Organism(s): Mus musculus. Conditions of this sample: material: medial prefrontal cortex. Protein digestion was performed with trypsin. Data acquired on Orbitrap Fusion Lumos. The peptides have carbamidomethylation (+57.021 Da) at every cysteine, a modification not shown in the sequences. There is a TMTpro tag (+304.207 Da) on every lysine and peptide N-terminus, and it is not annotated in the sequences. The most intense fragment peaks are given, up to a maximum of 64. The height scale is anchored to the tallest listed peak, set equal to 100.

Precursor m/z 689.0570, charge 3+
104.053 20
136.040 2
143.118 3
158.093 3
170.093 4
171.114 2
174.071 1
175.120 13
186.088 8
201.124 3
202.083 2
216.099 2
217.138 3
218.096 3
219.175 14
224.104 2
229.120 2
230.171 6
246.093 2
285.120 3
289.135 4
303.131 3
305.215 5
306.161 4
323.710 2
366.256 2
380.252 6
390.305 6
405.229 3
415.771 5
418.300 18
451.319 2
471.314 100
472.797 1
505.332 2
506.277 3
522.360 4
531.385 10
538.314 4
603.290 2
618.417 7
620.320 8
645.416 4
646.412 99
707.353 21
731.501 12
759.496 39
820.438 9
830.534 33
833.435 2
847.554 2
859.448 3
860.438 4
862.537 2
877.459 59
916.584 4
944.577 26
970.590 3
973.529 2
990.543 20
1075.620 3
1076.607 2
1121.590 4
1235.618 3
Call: ILDIANMLGLSNTVMR (99%)
Modifications: only the fixed ones
Molecular formula: C83[13C]7H158N22[15N]2O26S2
Precursor mass error: +4.6 ppm
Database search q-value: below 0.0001
Source protein: Golgi SNAP receptor complex member 2 (Gosr2, O35166)
Residues: 165-180
Taxon: Mus musculus
Observed mass: 2064.149 Da
Residues whose order the peaks leave open: none
Labelled peaks:
  104.053 imm M
  143.118 internal LG-CO
  158.093 y1-NH3
  171.114 internal LG
  175.120 y1
  186.088 internal AN
  201.124 internal LS
  202.083 internal SN
  216.099 internal NT
  218.096 internal NM-CO
  229.120 internal LD
  246.093 internal NM
  285.120 internal SNT-H2O
  289.135 y2-NH3
  303.131 internal SNT
  305.215 cleaved tag
  306.161 y2
  390.305 a1
  405.229 y3
  418.300 b1
  506.277 y4
  531.385 b2
  603.290 y5-NH3
  618.417 a3
  620.320 y5
  646.412 b3
  707.353 y6
  731.501 a4
  759.496 b4
  820.438 y7
  830.534 b5
  859.448 y8-H2O
  860.438 y8-NH3
  877.459 y8
  916.584 a6
  944.577 b6
  990.543 y9
  1075.620 b7
  1121.590 y10
  1235.618 y11